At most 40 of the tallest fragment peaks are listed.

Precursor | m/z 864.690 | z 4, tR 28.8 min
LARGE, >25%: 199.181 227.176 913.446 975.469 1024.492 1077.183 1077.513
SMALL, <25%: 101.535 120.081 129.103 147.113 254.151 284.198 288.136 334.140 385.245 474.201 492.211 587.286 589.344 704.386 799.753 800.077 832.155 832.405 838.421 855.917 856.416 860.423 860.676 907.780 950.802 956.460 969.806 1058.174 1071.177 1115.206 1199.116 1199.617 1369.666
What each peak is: 120.081 is F immonium | 129.103 is y1-H2O | 147.113 is y1 | 199.181 is a2 | 227.176 is b2 | 284.198 is b3 | 334.140 is internal-FGE | 385.245 is b4 | 589.344 is b6 | 704.386 is y12^2+ | 799.753 is y21^3+ | 860.423 is precursor-NH3^4+ | 860.676 is precursor-NH3^4+ isotope | 913.446 is y24^3+ | 956.460 is y25^3+ | 975.469 is y26^3+ | 1024.492 is y27^3+ | 1058.174 is y28^3+ | 1077.183 is y29^3+ | 1077.513 is y29^3+ isotope | 1199.116 is y21^2+ | 1199.617 is y21^2+ isotope | 1369.666 is y24^2+
Sequences that fit:
  ILGTFGEPEDFGVATRNEDTELRGKINEGYK (prob. 90%)
Modified residues: none
Molecular formula: C151H235N41O52
Bond coverage: 9 of 30
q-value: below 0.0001
Observed mass: 3454.731 Da
Residues the ladder does not order: P8-D10, F11-D19, T20-Y30

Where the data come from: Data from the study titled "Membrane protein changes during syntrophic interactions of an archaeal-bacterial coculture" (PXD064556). Organisms in this study: Nitratidesulfovibrio vulgaris str. Hildenborough and Methanococcus maripaludis S2. Digestion protease: trypsin. Tandem mass spectra were obtained on Orbitrap Exploris 480 by means of HCD fragmentation.